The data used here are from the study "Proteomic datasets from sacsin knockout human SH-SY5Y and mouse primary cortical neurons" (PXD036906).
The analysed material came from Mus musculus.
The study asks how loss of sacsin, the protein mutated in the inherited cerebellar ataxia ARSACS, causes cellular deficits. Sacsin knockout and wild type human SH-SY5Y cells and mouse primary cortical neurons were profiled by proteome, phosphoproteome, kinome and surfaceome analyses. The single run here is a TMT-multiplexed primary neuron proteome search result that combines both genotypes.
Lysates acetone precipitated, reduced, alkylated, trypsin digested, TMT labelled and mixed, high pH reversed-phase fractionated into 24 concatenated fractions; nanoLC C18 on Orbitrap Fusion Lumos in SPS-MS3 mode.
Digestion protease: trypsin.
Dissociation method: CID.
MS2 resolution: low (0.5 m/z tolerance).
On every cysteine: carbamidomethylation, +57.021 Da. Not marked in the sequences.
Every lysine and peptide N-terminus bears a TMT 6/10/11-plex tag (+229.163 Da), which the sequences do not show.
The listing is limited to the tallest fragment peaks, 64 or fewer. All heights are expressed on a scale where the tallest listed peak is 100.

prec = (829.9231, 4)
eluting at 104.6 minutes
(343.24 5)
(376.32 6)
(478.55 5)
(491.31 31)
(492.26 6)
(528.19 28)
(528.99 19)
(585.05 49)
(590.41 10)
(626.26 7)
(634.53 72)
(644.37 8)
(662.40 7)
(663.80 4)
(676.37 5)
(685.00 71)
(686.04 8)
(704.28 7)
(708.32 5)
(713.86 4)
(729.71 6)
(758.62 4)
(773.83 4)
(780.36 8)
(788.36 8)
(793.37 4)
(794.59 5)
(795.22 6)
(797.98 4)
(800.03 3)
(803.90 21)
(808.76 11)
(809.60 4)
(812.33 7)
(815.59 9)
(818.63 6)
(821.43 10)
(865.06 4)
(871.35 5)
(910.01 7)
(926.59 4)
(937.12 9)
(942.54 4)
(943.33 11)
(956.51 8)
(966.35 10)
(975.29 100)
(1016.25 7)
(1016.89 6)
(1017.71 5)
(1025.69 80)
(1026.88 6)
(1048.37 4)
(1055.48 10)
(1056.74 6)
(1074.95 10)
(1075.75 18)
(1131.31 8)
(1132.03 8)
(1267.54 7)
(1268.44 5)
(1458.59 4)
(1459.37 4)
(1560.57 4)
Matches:
#1 LPADSENVLVTPSQDDQVEMSQNVDK - 0.99
PTMs: only the fixed ones; Chemical formula: C134[13C]8H232N34[15N]2O52S; Precursor error: +2.6 ppm; Intensity explained: 61%; Cleavages seen: 11 of 25; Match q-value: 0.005
Interpreted peaks: {"y1": 376.32, "y2": 491.31, "y3": 590.41, "y14^2": 926.59, "y15^2": 975.29, "y16^2": 1025.69, "y17^2": 1074.95, "y18^2": 1132.03, "b1": 343.24, "b4": 626.26, "b7": 956.51, "b8": 1055.48, "b9^2": 585.05, "b10": 1267.54, "b10^2": 634.53, "b11^2": 685.00, "y5-NH3": 815.59, "y15-H2O^2 or y15-NH3^2": 966.35, "y2+i": 492.26, "b10+i": 1268.44}